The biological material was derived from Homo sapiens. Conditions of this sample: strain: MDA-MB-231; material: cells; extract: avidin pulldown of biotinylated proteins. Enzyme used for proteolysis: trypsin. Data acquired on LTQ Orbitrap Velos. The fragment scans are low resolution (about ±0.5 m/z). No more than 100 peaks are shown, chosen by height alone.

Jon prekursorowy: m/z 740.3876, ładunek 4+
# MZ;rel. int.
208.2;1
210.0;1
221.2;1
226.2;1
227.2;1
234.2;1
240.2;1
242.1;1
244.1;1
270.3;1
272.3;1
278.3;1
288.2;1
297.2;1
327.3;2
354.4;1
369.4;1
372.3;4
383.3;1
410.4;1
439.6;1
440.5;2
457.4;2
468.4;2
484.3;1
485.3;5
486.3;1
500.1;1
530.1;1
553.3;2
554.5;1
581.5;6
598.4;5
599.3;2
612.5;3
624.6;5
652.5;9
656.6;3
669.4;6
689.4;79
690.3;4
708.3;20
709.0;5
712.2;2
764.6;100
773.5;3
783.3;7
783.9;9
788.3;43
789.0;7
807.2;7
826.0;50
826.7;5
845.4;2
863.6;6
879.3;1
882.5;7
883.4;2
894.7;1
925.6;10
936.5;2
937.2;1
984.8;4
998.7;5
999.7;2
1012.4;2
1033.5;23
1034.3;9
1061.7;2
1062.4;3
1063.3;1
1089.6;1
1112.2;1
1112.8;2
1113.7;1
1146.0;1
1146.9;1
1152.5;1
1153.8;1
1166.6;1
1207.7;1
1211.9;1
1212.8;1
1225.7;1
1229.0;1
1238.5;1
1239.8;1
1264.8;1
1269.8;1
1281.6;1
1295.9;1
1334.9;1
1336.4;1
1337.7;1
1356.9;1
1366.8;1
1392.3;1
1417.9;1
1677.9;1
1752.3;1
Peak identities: 773.5 y9; 624.6 y18^3+; 984.8 y19^2+ +P; 1033.5 y20^2+ +P; 689.4 y20^3+; 882.5 y26^3+; 598.4 b6; 669.4 b7 +A; 652.5 b7-NH3; 599.3 b6 isotope
Suggested sequence: GAE[+57.0215]GILAPQPPPPQQHQERPGAAAIGSAR
Match probability: 30%
Could also be: [+57.0215]-GAEGILAPQPPPPQQHQERPGAAAIGSAR (5%)
Same sequence; the site is what is uncertain.
Measured neutral mass: 2957.521 Da